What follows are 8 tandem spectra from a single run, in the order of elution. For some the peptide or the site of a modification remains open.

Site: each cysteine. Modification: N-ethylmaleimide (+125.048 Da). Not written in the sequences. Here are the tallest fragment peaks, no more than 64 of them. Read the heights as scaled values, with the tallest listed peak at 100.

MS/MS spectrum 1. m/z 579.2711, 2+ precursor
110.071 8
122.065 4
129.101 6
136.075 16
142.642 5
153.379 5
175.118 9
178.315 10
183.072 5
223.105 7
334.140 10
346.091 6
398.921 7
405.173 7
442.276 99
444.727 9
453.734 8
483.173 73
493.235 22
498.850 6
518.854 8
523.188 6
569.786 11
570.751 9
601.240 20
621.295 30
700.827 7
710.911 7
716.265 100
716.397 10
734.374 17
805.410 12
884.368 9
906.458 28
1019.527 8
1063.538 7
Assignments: 175.118 is y1 +R; 442.276 is y4 +PAV; 601.240 is b4; 716.265 is b5 +D; 570.751 is p-17(2+)
Candidates, best first:
1. RCTDDPAVR (prob. 98%)
Intensity explained: 39%

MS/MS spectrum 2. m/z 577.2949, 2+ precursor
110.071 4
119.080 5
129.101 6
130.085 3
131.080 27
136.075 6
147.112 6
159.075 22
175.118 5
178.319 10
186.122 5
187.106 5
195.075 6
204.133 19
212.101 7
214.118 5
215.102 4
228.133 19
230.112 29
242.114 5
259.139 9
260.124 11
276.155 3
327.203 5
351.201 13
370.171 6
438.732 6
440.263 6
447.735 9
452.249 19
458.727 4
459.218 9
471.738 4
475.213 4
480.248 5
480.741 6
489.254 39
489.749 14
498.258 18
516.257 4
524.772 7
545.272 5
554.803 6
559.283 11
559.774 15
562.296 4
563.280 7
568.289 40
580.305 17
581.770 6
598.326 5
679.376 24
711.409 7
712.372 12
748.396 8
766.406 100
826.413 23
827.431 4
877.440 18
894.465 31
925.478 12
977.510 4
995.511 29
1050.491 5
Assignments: 147.112 is y1 +K; 204.133 is y2 +G; 351.201 is y3 +F; 452.249 is y4 +T; 580.305 is y5 +Q; 679.376 is y6 +V; 766.406 is y7 +S; 894.465 is y8 +Q; 447.735 is y8(2+); 995.511 is y9 +T; 498.258 is y9(2+); 159.075 is b2 +SA; 260.124 is b3 +T; 475.213 is b5 +QS; 129.101 is y1-18; 130.085 is y1-17; 186.122 is y2-18; 187.106 is y2-17; 562.296 is y5-18; 563.280 is y5-17; 748.396 is y7-18; 877.440 is y8-17; 438.732 is y8-18(2+); 977.510 is y9-18; 489.254 is y9-18(2+); 489.749 is y9-17(2+); 524.772 is y10-18(2+); 242.114 is b3-18; 370.171 is b4-18; 131.080 is a2; 568.289 is p-18(2+); 212.101 is TQ-18 internal; 228.133 is VQ internal; 230.112 is TQ internal
Candidates, best first:
1. SATQSVQTFGK (prob. 99%)
Intensity explained: 73%

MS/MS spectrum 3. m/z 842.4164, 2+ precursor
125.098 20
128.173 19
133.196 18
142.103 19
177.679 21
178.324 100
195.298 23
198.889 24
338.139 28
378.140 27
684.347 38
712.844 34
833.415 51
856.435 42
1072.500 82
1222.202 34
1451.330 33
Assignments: 684.347 is y7; 856.435 is y9 +TA; 1072.500 is y11 +TD; 712.844 is y14-17(2+); 833.415 is p-18(2+)
Candidates, best first:
1. ELQQLTDTAGASGHQK (prob. 60%)

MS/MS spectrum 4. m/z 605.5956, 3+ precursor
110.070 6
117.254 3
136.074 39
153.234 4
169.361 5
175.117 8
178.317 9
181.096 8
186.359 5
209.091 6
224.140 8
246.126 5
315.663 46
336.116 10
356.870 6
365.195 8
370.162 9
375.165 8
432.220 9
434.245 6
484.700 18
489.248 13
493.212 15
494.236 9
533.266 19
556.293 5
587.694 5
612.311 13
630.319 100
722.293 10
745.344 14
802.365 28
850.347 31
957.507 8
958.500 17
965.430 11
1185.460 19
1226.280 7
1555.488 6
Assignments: 175.117 is y1 +R; 432.220 is y3 +QE; 533.266 is y4 +T; 630.319 is y5 +P; 315.663 is y5(2+); 745.344 is y6 +D; 802.365 is y7 +G; 965.430 is y8 +Y; 365.195 is b3 +LNH; 494.236 is b4 +E; 722.293 is b5 +C; 850.347 is b6 +Q; 1185.460 is b9 +YGD; 612.311 is y5-18; 336.116 is YGD internal; 110.070 is Imm-H; 136.074 is Imm-Y
Candidates, best first:
1. LNHECQYGDPTQER (prob. 99%)
Intensity explained: 68%
Source protein: RHTO0S27e00562g1_1 (RHTO0S_27e00562g, A0A061BNC0)

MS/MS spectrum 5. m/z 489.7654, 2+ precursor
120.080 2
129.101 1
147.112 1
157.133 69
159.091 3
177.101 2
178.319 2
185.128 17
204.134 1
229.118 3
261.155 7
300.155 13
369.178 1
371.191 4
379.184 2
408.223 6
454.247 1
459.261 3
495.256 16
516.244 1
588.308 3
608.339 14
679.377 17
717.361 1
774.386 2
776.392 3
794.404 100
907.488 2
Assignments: 147.112 is y1 +K; 204.134 is y2 +G; 261.155 is y3 +G; 408.223 is y4 +F; 495.256 is y5 +S; 608.339 is y6 +L; 679.377 is y7 +A; 794.404 is y8 +D; 907.488 is y9 +I; 454.247 is y9(2+); 185.128 is b2 +AI; 300.155 is b3 +D; 371.191 is b4 +A; 129.101 is y1-18; 776.392 is y8-18; 157.133 is a2; 229.118 is ID internal; 120.080 is Imm-F
Candidates, best first:
1. AIDALSFGGK (prob. 99%)
Intensity explained: 93%
Source protein: BY PROTMAP: gi|472584499|gb|EMS22093.1| carbohydrate esterase family 9 protein [Rhodosporidium toruloides NP11] gi|647395160|emb|CDR36380.1| RHTO0S02e01354g1_1 [Rhodosporidium toruloides] (FGENESH: predicted gene_17.117, A0A0K3CQY1)

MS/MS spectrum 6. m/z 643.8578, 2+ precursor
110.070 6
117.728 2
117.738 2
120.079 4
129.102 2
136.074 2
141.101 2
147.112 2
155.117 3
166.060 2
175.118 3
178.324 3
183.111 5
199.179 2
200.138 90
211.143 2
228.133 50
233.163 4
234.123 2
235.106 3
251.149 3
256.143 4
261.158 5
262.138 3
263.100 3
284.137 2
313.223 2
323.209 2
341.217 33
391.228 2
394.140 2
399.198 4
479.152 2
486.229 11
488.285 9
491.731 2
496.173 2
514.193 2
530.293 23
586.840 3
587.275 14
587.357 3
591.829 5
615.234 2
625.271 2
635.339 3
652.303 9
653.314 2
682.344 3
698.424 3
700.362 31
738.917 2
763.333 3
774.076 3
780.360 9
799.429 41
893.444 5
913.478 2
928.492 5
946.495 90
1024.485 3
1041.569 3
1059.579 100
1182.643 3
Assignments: 147.112 is y1 +K; 262.138 is y2 +D; 399.198 is y3 +H; 486.229 is y4 +S; 587.275 is y5 +T; 700.362 is y6 +L; 799.429 is y7 +V; 946.495 is y8 +F; 1059.579 is y9 +L; 530.293 is y9(2+); 586.840 is y10(2+) +I; 228.133 is b2 +NI; 341.217 is b3 +L; 488.285 is b4 +F; 587.357 is b5 +V; 129.102 is y1-18; 682.344 is y6-18; 928.492 is y8-18; 1041.569 is y9-18; 323.209 is b3-18; 200.138 is a2; 313.223 is a3; 635.339 is p-17(2+); 233.163 is LF-28 internal; 261.158 is LF internal; 110.070 is Imm-H; 120.079 is Imm-F
Candidates, best first:
1. NILFVLTSHDK (prob. 99%)
Intensity explained: 83%

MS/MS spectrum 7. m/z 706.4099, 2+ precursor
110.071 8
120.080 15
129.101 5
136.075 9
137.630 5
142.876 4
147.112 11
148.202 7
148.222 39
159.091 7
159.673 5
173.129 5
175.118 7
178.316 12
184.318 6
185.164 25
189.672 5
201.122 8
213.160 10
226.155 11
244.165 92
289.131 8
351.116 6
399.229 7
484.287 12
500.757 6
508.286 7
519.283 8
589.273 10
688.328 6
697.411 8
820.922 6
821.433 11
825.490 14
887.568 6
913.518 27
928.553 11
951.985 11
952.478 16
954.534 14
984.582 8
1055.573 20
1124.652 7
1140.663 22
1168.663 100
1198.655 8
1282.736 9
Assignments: 147.112 is y1 +K; 244.165 is y2 +P; 928.553 is y8; 484.287 is b4; 825.490 is b7 +VLE; 954.534 is b8 +E; 1055.573 is b9 +T; 1168.663 is b10 +L; 129.101 is y1-18; 226.155 is y2-18; 519.283 is b9-18(2+); 1140.663 is a10; 697.411 is p-18(2+); 185.164 is LV-28 internal; 213.160 is LV internal
Candidates, best first:
1. RLVDVLEETLPK (prob. 99%)
Intensity explained: 54%

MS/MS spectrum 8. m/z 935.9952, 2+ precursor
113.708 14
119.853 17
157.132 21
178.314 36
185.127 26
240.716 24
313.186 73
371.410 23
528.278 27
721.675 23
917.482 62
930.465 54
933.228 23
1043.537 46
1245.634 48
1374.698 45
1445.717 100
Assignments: 930.465 is y8; 1043.537 is y9 +L; 1245.634 is y11 +TT; 1374.698 is y12 +E; 1445.717 is y13 +A; 185.127 is b2 +AL; 313.186 is b3 +Q; 157.132 is a2
Candidates, best first:
1. ALQIAETTLNDINEAVR (prob. 90%)
Intensity explained: 62%

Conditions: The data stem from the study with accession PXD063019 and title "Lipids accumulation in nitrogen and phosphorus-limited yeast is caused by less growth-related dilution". Organisms in this study: Yarrowia lipolytica and Rhodotorula toruloides. Recorded for this sample: strain: IFO0880; material: cells; method: label-free data-dependent acquisition, Orbitrap Fusion Lumos. Cleavage enzyme: trypsin. Spectra were acquired by HCD fragmentation.